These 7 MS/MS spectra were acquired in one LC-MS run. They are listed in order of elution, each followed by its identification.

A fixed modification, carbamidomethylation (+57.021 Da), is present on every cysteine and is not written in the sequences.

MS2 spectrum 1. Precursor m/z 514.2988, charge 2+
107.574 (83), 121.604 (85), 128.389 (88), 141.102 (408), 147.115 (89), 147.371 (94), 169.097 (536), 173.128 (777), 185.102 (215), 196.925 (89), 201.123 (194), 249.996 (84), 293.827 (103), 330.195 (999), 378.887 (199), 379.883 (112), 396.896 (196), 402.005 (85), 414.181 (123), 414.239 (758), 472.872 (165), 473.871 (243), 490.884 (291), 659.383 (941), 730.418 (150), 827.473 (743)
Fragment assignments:
659.383  y6
330.195  y6^2
730.418  y7
827.473  y8
414.239  y8^2
201.123  b2
173.128  a2
141.102  internal-PA-28
169.097  internal-PA
Call: TVPAPTTGKR
Conf.: 90%
Cleavages seen: 3 of 9; Precursor neutral mass: 1026.583 Da

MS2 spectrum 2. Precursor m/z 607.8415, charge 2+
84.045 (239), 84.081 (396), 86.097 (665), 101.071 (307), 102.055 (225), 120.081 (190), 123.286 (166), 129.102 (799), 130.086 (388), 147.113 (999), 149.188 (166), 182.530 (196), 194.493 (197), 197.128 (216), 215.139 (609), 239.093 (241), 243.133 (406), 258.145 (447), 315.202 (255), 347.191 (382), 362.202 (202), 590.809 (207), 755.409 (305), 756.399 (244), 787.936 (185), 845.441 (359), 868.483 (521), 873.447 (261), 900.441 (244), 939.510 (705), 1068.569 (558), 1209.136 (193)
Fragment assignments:
147.113  y1
347.191  y3
755.409  b7
868.483  b8
939.510  b9
1068.569  b10
129.102  y1-18
130.086  y1-17
258.145  y2-18
84.045  imm E-18
84.081  imm K-17
86.097  imm L/I
102.055  imm E
Call: ASERTPILAEK
Conf.: 90%
Cleavages seen: 4 of 10; Precursor neutral mass: 1213.668 Da

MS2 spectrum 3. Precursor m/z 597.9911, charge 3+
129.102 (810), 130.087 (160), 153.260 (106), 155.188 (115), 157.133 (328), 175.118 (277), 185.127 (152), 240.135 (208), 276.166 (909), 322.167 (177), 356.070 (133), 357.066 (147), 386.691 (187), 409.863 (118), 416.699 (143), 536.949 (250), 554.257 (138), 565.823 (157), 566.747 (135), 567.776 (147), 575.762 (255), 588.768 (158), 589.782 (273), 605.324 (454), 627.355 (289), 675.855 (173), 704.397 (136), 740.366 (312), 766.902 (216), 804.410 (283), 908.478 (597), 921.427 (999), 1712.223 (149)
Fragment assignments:
175.118  y1
605.324  y5
704.397  y6
908.478  y8
675.855  y12^2
740.366  y13^2
804.410  y14^2
185.127  b2
157.133  a2
Call: AIKEAENKGFVSTIER
Conf.: 90%
Cleavages seen: 7 of 15; Precursor neutral mass: 1790.951 Da

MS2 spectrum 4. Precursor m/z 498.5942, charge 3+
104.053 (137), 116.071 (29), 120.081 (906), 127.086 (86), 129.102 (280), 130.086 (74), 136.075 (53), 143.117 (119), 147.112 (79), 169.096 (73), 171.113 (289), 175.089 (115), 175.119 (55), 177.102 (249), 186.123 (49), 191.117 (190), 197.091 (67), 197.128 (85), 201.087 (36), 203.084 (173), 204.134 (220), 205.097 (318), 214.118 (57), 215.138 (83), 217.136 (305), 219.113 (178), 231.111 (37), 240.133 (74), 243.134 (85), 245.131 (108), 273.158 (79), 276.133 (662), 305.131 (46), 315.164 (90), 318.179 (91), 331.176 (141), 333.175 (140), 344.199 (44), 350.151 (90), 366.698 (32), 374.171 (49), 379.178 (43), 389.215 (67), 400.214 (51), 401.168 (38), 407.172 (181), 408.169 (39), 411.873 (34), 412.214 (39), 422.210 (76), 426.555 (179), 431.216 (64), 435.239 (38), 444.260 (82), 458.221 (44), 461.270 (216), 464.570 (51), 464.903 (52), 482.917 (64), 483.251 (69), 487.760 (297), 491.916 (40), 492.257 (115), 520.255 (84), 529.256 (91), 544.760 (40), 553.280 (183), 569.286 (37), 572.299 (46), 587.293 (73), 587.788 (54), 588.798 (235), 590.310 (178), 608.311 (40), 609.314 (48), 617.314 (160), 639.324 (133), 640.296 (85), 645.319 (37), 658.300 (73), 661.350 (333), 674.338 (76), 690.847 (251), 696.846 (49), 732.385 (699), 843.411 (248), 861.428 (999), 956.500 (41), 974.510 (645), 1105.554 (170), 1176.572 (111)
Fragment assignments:
147.112  y1
204.134  y2
333.175  y3
461.270  y4
590.310  y5
661.350  y6
331.176  y6^2
732.385  y7
366.698  y7^2
861.428  y8
431.216  y8^2
974.510  y9
487.760  y9^2
1105.554  y10
553.280  y10^2
1176.572  y11
588.798  y11^2
690.847  y13^2
171.113  b2
318.179  b3
389.215  b4
520.255  b5
674.338  b13^2
129.102  y1-18
130.086  y1-17
186.123  y2-18
315.164  y3-18
572.299  y5-18
843.411  y8-18
422.210  y8-18^2
956.500  y9-18
544.760  y10-17^2
143.117  a2
175.089  internal-AM-28
177.102  internal-GF-28
191.117  internal-FA-28
201.087  internal-EA
203.084  internal-AM
205.097  internal-GF
215.138  internal-IE-28
217.136  internal-MI-28
219.113  internal-FA
243.134  internal-IE
245.131  internal-MI
276.133  internal-GFA
350.151  internal-FAM
374.171  internal-MIE
400.214  internal-AAEK
401.168  internal-EAAE
407.172  internal-GFAM
458.221  internal-AEKE
104.053  imm M
120.081  imm F
Call: IGFAMIEAAEKEGK
Conf.: 99%
Cleavages seen: 13 of 13; Precursor neutral mass: 1492.761 Da

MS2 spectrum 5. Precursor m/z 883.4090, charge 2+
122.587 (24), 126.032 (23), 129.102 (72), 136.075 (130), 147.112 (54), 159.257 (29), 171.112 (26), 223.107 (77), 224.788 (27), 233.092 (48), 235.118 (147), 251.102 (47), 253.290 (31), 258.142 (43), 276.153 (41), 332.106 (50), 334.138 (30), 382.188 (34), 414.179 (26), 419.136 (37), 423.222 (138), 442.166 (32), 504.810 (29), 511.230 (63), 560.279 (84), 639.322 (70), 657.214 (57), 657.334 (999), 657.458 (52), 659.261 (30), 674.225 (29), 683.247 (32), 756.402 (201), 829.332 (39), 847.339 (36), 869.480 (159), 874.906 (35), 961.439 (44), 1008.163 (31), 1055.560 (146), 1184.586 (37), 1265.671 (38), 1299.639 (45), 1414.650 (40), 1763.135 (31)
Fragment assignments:
147.112  y1
276.153  y2
423.222  y3
560.279  y4
657.334  y5
756.402  y6
869.480  y7
1055.560  y8
1299.639  y10
1414.650  y11
251.102  b2
129.102  y1-18
258.142  y2-18
639.322  y5-18
233.092  b2-18
334.138  b3-18
223.107  a2
874.906  p-17^2
235.118  internal-PH
332.106  internal-TDD
382.188  internal-PHF
414.179  internal-HFE
511.230  internal-PHFE
136.075  imm Y
Call: YSTDDEWLVPHFEK
Conf.: 99%
Cleavages seen: 11 of 13; Precursor neutral mass: 1764.803 Da

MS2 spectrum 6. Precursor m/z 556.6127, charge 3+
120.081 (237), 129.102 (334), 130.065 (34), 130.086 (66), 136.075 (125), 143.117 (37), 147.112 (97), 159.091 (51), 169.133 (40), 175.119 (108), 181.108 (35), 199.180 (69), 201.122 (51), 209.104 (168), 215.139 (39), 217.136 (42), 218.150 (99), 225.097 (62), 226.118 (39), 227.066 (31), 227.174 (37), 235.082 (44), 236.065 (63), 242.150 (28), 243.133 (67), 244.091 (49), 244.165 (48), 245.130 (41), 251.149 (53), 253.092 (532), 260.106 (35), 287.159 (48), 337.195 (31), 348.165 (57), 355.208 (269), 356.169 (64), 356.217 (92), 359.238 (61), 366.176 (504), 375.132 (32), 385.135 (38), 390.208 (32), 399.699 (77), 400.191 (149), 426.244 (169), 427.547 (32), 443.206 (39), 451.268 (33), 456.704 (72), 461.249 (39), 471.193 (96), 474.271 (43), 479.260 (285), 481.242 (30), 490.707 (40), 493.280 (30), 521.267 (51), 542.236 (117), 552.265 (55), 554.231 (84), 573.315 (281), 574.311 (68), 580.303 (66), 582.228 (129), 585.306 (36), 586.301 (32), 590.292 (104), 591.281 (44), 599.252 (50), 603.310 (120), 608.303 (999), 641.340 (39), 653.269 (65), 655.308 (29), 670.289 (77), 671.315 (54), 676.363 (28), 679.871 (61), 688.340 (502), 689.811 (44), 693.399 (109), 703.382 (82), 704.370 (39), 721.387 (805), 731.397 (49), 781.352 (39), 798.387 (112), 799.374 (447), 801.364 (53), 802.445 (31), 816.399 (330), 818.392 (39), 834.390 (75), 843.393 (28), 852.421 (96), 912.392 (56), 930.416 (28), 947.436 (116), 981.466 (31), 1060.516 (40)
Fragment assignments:
147.112  y1
218.150  y2
355.208  y3
426.244  y4
573.315  y5
287.159  y5^2
688.340  y6
816.399  y7
947.436  y8
1060.516  y9
253.092  b2
366.176  b3
479.260  b4
608.303  b5
721.387  b6
852.421  b7
129.102  y1-18
130.086  y1-17
201.122  y2-17
337.195  y3-18
671.315  y6-17
798.387  y7-18
799.374  y7-17
399.699  y7-18^2
400.191  y7-17^2
930.416  y8-17
235.082  b2-18
348.165  b3-18
461.249  b4-18
590.292  b5-18
703.382  b6-18
225.097  a2
451.268  a4
580.303  a5
181.108  internal-AH-28
199.180  internal-LL-28
209.104  internal-AH
215.139  internal-LE-28
217.136  internal-LM-28
227.174  internal-LL
243.133  internal-LE
244.091  internal-QD
245.130  internal-LM
251.149  internal-HL
260.106  internal-MQ
356.169  internal-FAH
356.217  internal-LLE
375.132  internal-MQD
120.081  imm F
Call: DHLLELMQDFAHAK
Conf.: 99%
Cleavages seen: 12 of 13; Precursor neutral mass: 1666.816 Da

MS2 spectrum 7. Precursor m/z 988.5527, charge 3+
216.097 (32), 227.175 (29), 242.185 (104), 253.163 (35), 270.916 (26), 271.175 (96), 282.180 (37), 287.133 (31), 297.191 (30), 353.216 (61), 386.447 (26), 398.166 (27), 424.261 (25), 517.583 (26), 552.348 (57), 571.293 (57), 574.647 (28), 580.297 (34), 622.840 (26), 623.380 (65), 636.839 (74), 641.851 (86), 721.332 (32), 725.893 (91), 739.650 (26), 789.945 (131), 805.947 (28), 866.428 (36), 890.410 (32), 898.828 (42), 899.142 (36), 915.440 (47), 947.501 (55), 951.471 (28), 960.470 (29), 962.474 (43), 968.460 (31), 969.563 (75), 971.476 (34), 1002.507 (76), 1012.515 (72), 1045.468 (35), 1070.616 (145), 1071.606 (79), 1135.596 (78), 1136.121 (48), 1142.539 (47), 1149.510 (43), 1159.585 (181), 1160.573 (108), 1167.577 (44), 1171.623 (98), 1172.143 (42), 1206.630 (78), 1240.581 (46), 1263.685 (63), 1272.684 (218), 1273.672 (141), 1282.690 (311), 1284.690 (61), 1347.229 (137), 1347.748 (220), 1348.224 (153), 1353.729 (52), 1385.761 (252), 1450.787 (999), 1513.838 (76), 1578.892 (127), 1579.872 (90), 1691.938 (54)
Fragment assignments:
969.563  y9
1070.616  y10
1282.690  y12
641.851  y12^2
1353.729  y13
1450.787  y14
725.893  y14^2
1578.892  y15
789.945  y15^2
1691.938  y16
1135.596  y21^2
1206.630  y23^2
1347.229  y26^2
271.175  b3
552.348  b6
623.380  b7
1012.515  b11
1159.585  b12
580.297  b12^2
1272.684  b13
636.839  b13^2
1385.761  b14
1513.838  b15
805.947  b16^2
947.501  b19^2
253.163  b3-18
1142.539  b12-17
571.293  b12-18^2
227.175  internal-II
242.185  internal-IK
282.180  internal-PAL
297.191  internal-KPA
353.216  internal-APAL
Call: KAAPALAAGCTFIIKPAPDTPLSALELAR
Conf.: 90%
Cleavages seen: 13 of 28; Precursor neutral mass: 2962.636 Da

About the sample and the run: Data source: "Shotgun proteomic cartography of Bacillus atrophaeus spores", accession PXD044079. Source organism: Bacillus atrophaeus ATCC 9372. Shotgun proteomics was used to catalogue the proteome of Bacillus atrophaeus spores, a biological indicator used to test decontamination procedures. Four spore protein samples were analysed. The peptides result from digestion with trypsin. Spectrometer: Q Exactive HF.